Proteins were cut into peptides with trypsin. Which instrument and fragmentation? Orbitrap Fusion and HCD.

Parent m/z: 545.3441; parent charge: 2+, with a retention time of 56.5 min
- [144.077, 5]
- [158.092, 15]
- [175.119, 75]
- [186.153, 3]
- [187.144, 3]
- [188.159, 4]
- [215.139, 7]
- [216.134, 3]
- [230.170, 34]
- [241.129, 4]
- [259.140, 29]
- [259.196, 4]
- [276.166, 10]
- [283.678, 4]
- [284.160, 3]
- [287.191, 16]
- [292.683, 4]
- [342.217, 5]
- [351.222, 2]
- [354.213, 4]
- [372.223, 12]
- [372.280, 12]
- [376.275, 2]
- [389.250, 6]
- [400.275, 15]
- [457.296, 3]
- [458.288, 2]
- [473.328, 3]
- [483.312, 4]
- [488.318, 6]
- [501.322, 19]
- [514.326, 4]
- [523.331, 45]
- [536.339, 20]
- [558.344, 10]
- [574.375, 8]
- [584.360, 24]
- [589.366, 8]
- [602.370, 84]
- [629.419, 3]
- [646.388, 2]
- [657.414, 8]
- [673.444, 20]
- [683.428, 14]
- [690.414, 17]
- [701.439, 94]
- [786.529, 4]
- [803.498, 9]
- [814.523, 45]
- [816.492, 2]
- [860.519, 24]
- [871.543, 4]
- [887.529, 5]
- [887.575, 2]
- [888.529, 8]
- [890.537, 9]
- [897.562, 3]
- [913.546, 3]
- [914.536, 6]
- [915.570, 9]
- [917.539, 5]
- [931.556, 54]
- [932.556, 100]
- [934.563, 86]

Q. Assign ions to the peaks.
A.
y1: 175.119
y2: 276.166
y3: 389.250
y4: 488.318
y5: 589.366
y6: 690.414
y7: 803.498
b1: 287.191
b2: 400.275
b3: 501.322
b4: 602.370
b5: 701.439
b6: 814.523
b7: 915.570
y1-NH3: 158.092
y2-NH3: 259.140
y3-NH3: 372.223
b3-H2O: 483.312
b4-H2O: 584.360
b5-H2O: 683.428
b7-H2O: 897.562
a1: 259.196
a2: 372.280
a3: 473.328
a4: 574.375
a5: 673.444
a6: 786.529
a7: 887.575
precursor-H2O^2: 536.339
internal LT-CO: 187.144
internal LT: 215.139
intact tag: 230.170

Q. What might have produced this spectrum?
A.
  [+229.1629]-GLTTVLTR | 99%

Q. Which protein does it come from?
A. Microsomal triacylglycerol transfer protein (Mtp, Q9VIH3), residues 600 to 607.